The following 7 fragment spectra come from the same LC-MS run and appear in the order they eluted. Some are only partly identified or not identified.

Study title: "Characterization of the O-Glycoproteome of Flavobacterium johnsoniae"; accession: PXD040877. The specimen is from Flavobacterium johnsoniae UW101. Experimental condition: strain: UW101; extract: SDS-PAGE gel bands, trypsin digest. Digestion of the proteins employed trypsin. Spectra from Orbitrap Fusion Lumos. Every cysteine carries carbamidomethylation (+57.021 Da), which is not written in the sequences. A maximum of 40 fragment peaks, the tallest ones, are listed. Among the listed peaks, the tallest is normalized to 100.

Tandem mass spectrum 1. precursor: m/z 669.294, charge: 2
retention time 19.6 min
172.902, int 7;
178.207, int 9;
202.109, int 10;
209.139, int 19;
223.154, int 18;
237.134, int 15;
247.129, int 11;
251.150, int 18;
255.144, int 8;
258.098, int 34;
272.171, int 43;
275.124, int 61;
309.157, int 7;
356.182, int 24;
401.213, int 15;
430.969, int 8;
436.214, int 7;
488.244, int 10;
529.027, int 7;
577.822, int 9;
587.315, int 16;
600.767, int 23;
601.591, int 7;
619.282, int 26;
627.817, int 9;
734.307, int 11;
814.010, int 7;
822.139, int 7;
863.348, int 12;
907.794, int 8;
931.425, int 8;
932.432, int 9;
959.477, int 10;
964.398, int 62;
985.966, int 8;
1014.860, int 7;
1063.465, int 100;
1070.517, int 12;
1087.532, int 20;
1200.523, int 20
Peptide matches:
  HHVTEDW(diox)EPR (fairly confident, 90%)
Modified residues: dioxidation on W7
Cleavages seen: 8 of 9
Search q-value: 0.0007
Protein match: Candidate bifunctional family GT51 beta-glycosyltransferase/PBP transpeptidase (Candidate murein polymerase) Glycosyltransferase family 51 (Fjoh_0889, A5FLJ8)
Precursor neutral mass: 1336.573 Da
Fragment annotation:
- 209.139: internal-HV-CO
- 237.134: internal-HV
- 247.129: a2
- 255.144: y2-NH3
- 272.171: y2
- 275.124: b2
- 356.182: b3-H2O
- 401.213: y3
- 600.767: y9++
- 619.282: y4
- 734.307: y5
- 863.348: y6
- 964.398: y7
- 1063.465: y8
- 1200.523: y9

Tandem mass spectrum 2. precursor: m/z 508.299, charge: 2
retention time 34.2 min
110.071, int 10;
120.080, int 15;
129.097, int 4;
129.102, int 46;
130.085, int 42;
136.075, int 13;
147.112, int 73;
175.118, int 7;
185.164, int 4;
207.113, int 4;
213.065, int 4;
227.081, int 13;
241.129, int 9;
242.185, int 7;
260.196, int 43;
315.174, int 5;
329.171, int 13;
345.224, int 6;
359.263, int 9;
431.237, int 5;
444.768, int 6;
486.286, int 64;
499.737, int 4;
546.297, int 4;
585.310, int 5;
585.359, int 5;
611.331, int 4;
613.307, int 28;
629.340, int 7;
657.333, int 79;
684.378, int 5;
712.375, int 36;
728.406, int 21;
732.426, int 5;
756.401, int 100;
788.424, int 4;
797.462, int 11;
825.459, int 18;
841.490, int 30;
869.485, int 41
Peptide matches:
  (+26)-TRFPEVIK (fairly confident, 85%)
Modified residues: an acetaldehyde adduct on the N-terminus
Cleavages seen: 6 of 7
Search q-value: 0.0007
Protein match: Heavy metal efflux pump, CzcA family (Fjoh_4462, A5FBE9)
Precursor neutral mass: 1014.583 Da
Fragment annotation:
- 120.080: imm F
- 129.102: y1-H2O
- 130.085: y1-NH3
- 147.112: y1
- 242.185: y2-H2O
- 260.196: y2
- 329.171: b5++
- 359.263: y3
- 431.237: b3
- 444.768: y7++
- 585.359: y5
- 629.340: a5
- 657.333: b5
- 728.406: a6
- 732.426: y6
- 756.401: b6
- 841.490: a7
- 869.485: b7

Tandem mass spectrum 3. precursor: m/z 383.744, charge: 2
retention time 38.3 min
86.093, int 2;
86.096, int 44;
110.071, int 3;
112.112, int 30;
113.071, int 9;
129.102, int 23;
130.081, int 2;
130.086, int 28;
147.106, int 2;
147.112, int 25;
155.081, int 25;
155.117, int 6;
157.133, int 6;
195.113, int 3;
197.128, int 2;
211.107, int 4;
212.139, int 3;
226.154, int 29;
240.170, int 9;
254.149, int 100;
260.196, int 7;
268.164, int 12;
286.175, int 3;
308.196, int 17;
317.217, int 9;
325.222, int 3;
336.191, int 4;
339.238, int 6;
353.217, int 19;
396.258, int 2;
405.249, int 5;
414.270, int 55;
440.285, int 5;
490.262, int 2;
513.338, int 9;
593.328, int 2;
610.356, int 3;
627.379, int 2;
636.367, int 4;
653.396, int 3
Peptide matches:
  (+26)-INVPGIK (fairly confident, 85%)
Modified residues: an acetaldehyde adduct on the N-terminus
Cleavages seen: 6 of 6
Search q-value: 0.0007
Protein match: NADH-quinone oxidoreductase subunit F (nuoF, A5FKK2)
Precursor neutral mass: 765.473 Da
Fragment annotation:
- 86.096: imm L/I
- 112.112: a1
- 129.102: y1-H2O
- 130.086: y1-NH3
- 147.112: y1
- 155.081: internal-PG
- 197.128: internal-VP
- 226.154: a2
- 254.149: b2
- 260.196: y2
- 268.164: internal-PGI
- 317.217: y3
- 325.222: a3
- 336.191: b3-NH3
- 353.217: b3
- 396.258: y4-H2O
- 414.270: y4
- 490.262: b5-NH3
- 513.338: y5
- 610.356: y6-NH3
- 627.379: y6

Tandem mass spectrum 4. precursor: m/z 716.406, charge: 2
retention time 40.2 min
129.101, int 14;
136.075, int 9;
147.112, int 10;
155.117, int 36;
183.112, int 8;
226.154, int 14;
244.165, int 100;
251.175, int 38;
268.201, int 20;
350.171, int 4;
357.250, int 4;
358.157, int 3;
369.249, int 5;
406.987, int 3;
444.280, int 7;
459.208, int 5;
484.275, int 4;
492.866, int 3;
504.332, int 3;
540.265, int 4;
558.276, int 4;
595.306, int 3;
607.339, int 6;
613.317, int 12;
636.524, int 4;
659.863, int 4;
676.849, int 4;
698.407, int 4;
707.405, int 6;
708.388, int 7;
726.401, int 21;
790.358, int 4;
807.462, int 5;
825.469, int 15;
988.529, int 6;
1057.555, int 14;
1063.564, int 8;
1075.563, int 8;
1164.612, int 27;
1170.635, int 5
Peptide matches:
  (+26)-IKTDEIVYSIPK (leaning, 80%)
Precursor neutral mass: 1430.797 Da
Fragment annotation:
- 129.101: y1-H2O
- 136.075: imm Y
- 147.112: y1
- 226.154: y2-H2O
- 244.165: y2
- 251.175: b2-NH3
- 268.201: b2
- 350.171: internal-VYS
- 357.250: y3
- 358.157: internal-DEI
- 369.249: b3
- 444.280: y4
- 459.208: internal-TDEI
- 484.275: b4
- 595.306: b5-H2O
- 607.339: y5
- 613.317: b5
- 698.407: a6
- 707.405: p-H2O++
- 708.388: b6-H2O
- 726.401: b6
- 807.462: b7-H2O
- 825.469: b7
- 988.529: b8
- 1057.555: b9-H2O
- 1063.564: y9
- 1075.563: b9
- 1164.612: y10
- 1170.635: b10-H2O

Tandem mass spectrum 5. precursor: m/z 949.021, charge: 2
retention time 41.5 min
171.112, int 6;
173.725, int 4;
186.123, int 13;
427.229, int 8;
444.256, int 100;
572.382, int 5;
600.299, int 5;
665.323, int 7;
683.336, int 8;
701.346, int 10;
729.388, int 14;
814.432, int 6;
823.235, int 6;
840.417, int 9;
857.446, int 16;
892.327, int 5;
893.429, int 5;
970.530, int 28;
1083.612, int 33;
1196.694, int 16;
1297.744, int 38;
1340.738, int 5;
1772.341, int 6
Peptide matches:
  GIEN(deam)GKTIILQGLDPATR (fairly confident, 85%)
Modified residues: deamidation on N4
Cleavages seen: 8 of 17
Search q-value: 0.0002
Protein match: Hypothetical lipoprotein (Fjoh_4343, A5FBR6)
Precursor neutral mass: 1896.027 Da
Fragment annotation:
- 171.112: b2
- 186.123: internal-GK
- 427.229: y4-NH3
- 444.256: y4
- 600.299: b6
- 683.336: b7-H2O
- 701.346: b7
- 729.388: y7
- 814.432: b8
- 840.417: y8-NH3
- 857.446: y8
- 970.530: y9
- 1083.612: y10
- 1196.694: y11
- 1297.744: y12

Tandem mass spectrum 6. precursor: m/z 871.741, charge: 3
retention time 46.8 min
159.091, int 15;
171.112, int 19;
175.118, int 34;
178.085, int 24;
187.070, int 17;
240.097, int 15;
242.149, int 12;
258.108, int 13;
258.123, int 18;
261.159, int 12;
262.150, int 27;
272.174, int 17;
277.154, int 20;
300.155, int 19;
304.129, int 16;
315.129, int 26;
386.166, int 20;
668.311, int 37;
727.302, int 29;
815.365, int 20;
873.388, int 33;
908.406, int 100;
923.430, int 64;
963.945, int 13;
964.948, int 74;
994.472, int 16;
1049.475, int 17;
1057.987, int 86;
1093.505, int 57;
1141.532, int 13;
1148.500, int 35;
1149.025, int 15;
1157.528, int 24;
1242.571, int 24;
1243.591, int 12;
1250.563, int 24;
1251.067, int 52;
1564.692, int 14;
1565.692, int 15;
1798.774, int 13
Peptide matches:
  IGEQAWIAYYNRGFEAW(diox)TSYR (fairly confident, 85%)
Modified residues: dioxidation on W17
Cleavages seen: 10 of 20
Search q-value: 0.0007
Protein match: RagB/SusD domain protein (Fjoh_0404, A5FMX2)
Precursor neutral mass: 2612.201 Da
Fragment annotation:
- 159.091: imm W
- 171.112: b2
- 175.118: y1
- 187.070: internal-GE
- 240.097: internal-EQ-H2O
- 258.108: internal-EQ
- 258.123: internal-AW
- 300.155: b3
- 315.129: internal-GEQ
- 386.166: internal-GEQA
- 727.302: y5-NH3
- 815.365: y6
- 908.406: y14++
- 964.948: y15++
- 1049.475: y16-NH3++
- 1057.987: y16++
- 1093.505: y17++
- 1148.500: y9
- 1149.025: y18-NH3++
- 1157.528: y18++
- 1250.563: y20++
- 1251.067: y20++ 13C
- 1798.774: y14-NH3

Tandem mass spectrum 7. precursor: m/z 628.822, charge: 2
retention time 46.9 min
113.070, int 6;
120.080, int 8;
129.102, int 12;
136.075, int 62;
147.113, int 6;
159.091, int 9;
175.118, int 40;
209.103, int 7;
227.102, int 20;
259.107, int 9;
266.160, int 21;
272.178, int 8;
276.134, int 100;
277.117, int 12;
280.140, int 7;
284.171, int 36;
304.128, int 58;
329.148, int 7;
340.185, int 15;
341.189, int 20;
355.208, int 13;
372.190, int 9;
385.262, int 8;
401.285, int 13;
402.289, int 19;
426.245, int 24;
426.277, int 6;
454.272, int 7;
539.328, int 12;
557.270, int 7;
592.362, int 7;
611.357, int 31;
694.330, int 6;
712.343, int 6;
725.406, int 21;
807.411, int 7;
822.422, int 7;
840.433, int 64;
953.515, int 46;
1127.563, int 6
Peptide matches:
  (+26)-NYIDWLAAHK (fairly confident, 85%)
Modified residues: an acetaldehyde adduct on the N-terminus
Cleavages seen: 8 of 9
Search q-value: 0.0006
Protein match: beta-N-acetylhexosaminidase (Fjoh_4808, A5FAG5)
Precursor neutral mass: 1255.629 Da
Fragment annotation:
- 113.070: a1
- 129.102: y1-H2O
- 136.075: imm Y
- 147.113: y1
- 159.091: imm W
- 209.103: internal-AH
- 266.160: y2-H2O
- 276.134: a2
- 280.140: internal-AAH
- 284.171: y2
- 304.128: b2
- 355.208: y3
- 426.245: y4
- 539.328: y5
- 725.406: y6
- 822.422: y7-H2O
- 840.433: y7
- 953.515: y8